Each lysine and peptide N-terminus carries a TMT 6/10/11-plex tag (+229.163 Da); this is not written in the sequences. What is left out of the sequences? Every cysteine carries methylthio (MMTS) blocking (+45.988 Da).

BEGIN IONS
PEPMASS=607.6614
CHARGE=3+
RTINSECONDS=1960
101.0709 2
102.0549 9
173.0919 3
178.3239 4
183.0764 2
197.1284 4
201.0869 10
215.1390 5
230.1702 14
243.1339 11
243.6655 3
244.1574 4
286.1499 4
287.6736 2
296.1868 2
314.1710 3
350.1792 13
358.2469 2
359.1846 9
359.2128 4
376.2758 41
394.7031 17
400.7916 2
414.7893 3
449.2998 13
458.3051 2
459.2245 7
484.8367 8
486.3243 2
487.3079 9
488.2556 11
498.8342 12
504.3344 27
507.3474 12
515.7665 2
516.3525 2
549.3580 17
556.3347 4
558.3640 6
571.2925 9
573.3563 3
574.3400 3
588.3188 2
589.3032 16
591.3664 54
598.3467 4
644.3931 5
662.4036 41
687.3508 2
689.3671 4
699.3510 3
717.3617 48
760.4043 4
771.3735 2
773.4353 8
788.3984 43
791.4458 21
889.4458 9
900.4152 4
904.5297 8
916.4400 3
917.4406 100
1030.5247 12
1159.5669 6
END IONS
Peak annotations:
917.4406	b6
591.3664	y3
717.3617	b4
788.3984	b5
376.2758	y1
662.4036	y4
504.3344	y2
791.4458	y5
589.3032	b3
230.1702	intact tag
1030.5247	b7
243.1339	internal-EL
488.2556	b2
201.0869	internal-AE
487.3079	y2-NH3
102.0549	Imm-E
889.4458	a6
571.2925	b3-H2O
773.4353	y5-H2O
904.5297	y6
1159.5669	b8
215.1390	internal-EL-CO
644.3931	y4-H2O
244.1574	y2-NH3(2+)
760.4043	a5
689.3671	a4
359.2128	b1
900.4152	b6-NH3
699.3510	b4-H2O
574.3400	y3-NH3
573.3563	y3-H2O
173.0919	internal-AE-CO
314.1710	internal-AEL
183.0764	internal-AE-H2O
287.6736	y3-NH3(2+)
296.1868	y3(2+)
101.0709	Imm-Q
486.3243	y2-H2O
771.3735	b5-NH3
Putative peptide: EETQAELEASQK (0.99)
Modifications: only the fixed ones; Elemental formula: C71[13C]8H131N17[15N]2O29; Monoisotopic mass: 1819.9569 Da; Error: +3.0 ppm; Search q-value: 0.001; Protein: Myosin-4 (Myh4, Q5SX39); Protein positions: 1465-1476; Organism: Mus musculus; Residues the ladder does not order: none

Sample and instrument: The sample comes from Mus musculus. Enzyme: trypsin. For these measurements the instrument was Orbitrap Fusion Lumos.